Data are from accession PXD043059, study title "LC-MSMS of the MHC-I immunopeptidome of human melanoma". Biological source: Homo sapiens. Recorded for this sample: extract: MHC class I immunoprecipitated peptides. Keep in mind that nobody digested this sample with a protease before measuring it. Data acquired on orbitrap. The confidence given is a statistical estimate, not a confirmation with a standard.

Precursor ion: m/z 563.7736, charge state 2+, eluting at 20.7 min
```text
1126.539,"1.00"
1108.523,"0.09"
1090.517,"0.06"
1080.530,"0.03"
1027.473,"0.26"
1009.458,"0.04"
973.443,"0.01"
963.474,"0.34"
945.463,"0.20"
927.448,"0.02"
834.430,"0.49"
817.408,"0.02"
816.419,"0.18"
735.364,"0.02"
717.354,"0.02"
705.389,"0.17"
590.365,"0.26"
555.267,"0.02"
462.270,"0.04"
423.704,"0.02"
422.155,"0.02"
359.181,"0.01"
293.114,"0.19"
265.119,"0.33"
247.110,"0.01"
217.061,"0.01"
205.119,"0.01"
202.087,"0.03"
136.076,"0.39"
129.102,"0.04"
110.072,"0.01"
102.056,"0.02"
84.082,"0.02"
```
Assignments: imm K-NH3 84.082, imm E 102.056, imm Y 136.076, y2 205.119, a2 265.119, b2 293.114, b3 422.155, y4 462.270, y5 590.365, y6 705.389, y7-H2O 816.419, y7-NH3 817.408, y7 834.430, y8-H2O 945.463, y8 963.474, b8 1009.458, precursor 1126.539
Plausible peptides: {"YEEDKRTSV": "99%"}
Mods: none
Molecular formula: C47H75N13O19
Monoisotopic mass: 1125.5302 Da
Error: +2.2 ppm
Bond coverage: 7 of 8
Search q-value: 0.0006
Residues whose order the peaks leave open: R6-T7